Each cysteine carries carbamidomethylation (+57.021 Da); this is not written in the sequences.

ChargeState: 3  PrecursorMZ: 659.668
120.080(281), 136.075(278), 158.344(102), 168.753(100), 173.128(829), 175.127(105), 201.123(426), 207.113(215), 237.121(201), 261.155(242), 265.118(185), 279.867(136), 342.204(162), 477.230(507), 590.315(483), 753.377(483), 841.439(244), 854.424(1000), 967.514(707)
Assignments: {"261.155": "y2", "477.230": "y4", "590.315": "y5", "753.377": "y6", "854.424": "y7", "967.514": "y8", "201.123": "b2", "173.128": "a2", "237.121": "internal TY-CO", "265.118": "internal TY", "120.080": "imm(F)", "136.075": "imm(Y)"}
Potential peptides: {"SISFEEFAVLTYISENK": "probable"}
Mods: none
Backbone bonds with an ion: 7 of 16
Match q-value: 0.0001
Observed mass: 1975.982 Da

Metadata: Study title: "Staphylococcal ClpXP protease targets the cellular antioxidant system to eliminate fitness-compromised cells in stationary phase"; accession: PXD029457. Organism(s): Staphylococcus aureus. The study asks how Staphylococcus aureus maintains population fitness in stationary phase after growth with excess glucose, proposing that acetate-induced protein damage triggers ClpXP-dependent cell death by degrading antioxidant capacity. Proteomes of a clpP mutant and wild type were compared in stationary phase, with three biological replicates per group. The digestion used trypsin. Spectrometer: Orbitrap Fusion Lumos.